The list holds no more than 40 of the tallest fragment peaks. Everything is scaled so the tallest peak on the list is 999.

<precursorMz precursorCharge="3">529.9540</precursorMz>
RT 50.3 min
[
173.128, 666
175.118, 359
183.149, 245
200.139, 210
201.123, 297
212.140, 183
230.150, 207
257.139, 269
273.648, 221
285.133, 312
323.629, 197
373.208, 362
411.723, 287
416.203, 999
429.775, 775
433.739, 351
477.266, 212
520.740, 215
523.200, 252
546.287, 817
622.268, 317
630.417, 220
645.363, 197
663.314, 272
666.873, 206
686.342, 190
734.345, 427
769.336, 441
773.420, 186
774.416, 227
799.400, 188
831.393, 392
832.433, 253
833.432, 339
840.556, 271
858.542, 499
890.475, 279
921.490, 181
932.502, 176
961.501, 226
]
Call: GTPSSLLVSTVPHHR
Match confidence: strong
Not ruled out: none found
Modified residues: none | Formula: C69H114N22O21 | Calculated monoisotopic mass: 1586.8529 Da | Precursor mass error: -8.0 ppm | Cleavages seen: 6 of 14 | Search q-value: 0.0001 | Measured neutral mass: 1586.840 Da | Order not fixed by the main ion series: G1-T2, S4-L7, S9-V11, P12-H14
Fragment assignments: 546.29 is y4 | 175.12 is y1 | 833.43 is y7 | 273.65 is y4 2+ | 477.27 is y13 3+ | 666.87 is y12 2+ | 932.50 is y8

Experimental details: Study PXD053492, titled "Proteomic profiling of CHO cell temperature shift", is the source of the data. The sample comes from Cricetulus griseus. Sample conditions: strain: CHO-K1 (monoclonal antibody producing); material: cells; medium: SFM-II; treatment: temperature shift to 31 °C. Protein cleavage by trypsin. Precursors were fragmented using HCD; instrument: Orbitrap Eclipse.